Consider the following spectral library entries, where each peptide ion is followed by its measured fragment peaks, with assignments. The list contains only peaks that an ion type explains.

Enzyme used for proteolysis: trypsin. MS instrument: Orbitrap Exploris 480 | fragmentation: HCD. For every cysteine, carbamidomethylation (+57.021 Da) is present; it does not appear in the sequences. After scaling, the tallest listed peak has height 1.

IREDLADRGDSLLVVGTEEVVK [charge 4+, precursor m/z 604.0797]
129.102, 0.14 "y1-H2O"
130.086, 0.05 "y1-NH3"
147.113, 0.08 "y1"
173.128, 0.03 "y3^2"
185.165, 0.05 "internal LV-CO"
201.123, 0.05 "internal SL"
213.160, 0.03 "internal LV"
229.118, 0.04 "internal DL"
246.182, 0.06 "y2"
345.251, 0.04 "y3"
372.200, 0.03 "y7-H2O^2"
417.161, 0.05 "internal GTEE"
421.735, 0.04 "y8-H2O^2"
474.293, 0.05 "y4"
514.262, 0.06 "b4"
571.283, 0.14 "b10^2"
605.794, 0.05 "b11-H2O^2"
614.799, 0.21 "b11^2"
662.333, 0.07 "b12-H2O^2"
671.342, 0.59 "b12^2"
704.383, 0.09 "y6"
713.886, 0.34 "y14-H2O^2"
727.883, 1.00 "b13^2"
743.394, 0.08 "y7-H2O"
761.404, 0.45 "y7"
777.417, 0.47 "b14^2"
813.406, 0.04 "b7"
842.462, 0.05 "y8-H2O"
860.472, 0.22 "y8"
959.541, 0.04 "y9"
P(correct): 99%

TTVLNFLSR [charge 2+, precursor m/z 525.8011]
120.081, 0.17 "imm. F"
158.093, 0.03 "y1-NH3"
173.128, 0.11 "internal TV-CO"
175.108, 0.37 "a2"
175.119, 0.15 "y1"
183.113, 0.02 "internal TV-H2O"
185.092, 0.35 "b2-H2O"
185.165, 0.12 "internal VL-CO"
201.124, 0.08 "internal TV"
203.103, 0.30 "b2"
213.160, 0.06 "internal VL"
228.135, 0.05 "internal LN"
234.124, 0.02 "internal NF-CO"
245.125, 0.04 "y2-NH3"
262.120, 0.04 "internal NF"
262.152, 0.08 "y2"
284.161, 0.30 "b3-H2O"
302.171, 0.06 "b3"
327.202, 0.03 "internal VLN"
358.209, 0.04 "y3-NH3"
375.203, 0.06 "internal LNF"
375.235, 0.11 "y3"
474.270, 0.03 "internal VLNF"
505.275, 0.03 "y4-NH3"
522.303, 0.21 "y4"
619.320, 0.07 "y5-NH3"
636.346, 0.70 "y5"
731.421, 0.02 "y6-H2O"
732.408, 0.04 "y6-NH3"
749.430, 1.00 "y6"
830.488, 0.02 "y7-H2O"
831.478, 0.03 "y7-NH3"
848.498, 0.70 "y7"
949.546, 0.06 "y8"
P(correct): 99%

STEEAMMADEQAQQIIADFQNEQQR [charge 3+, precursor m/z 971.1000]
120.081, 0.16 "imm. F"
171.076, 0.12 "b2-H2O"
175.119, 0.20 "y1"
185.129, 0.07 "internal IA"
189.087, 0.07 "b2"
199.181, 0.09 "internal II-CO"
200.103, 0.10 "internal QA"
227.176, 0.08 "internal II"
242.150, 0.19 "internal QI"
257.125, 0.09 "internal QQ"
259.093, 0.08 "internal EE"
300.119, 0.15 "b3-H2O"
303.178, 0.10 "y2"
328.162, 0.12 "internal QAQ"
330.130, 0.13 "internal EEA"
355.234, 0.15 "internal QII"
429.162, 0.06 "b4-H2O"
431.236, 0.17 "y3"
444.172, 0.12 "internal ADEQ"
447.175, 0.11 "b4"
500.199, 0.16 "b5-H2O"
518.210, 0.25 "b5"
560.279, 0.12 "y4"
631.238, 0.11 "b6-H2O"
649.249, 0.24 "b6"
674.321, 0.34 "y5"
780.289, 0.10 "b7"
785.354, 0.06 "y6-NH3"
802.380, 0.27 "y6"
851.325, 0.09 "b8"
949.448, 0.48 "y7"
1047.450, 0.07 "y8-NH3"
1064.475, 0.62 "y8"
1118.488, 0.10 "y9-NH3"
1135.512, 1.00 "y9"
1231.575, 0.08 "y10-NH3"
1248.596, 0.85 "y10"
1361.682, 0.25 "y11"
1489.742, 0.09 "y12"
P(correct): 99%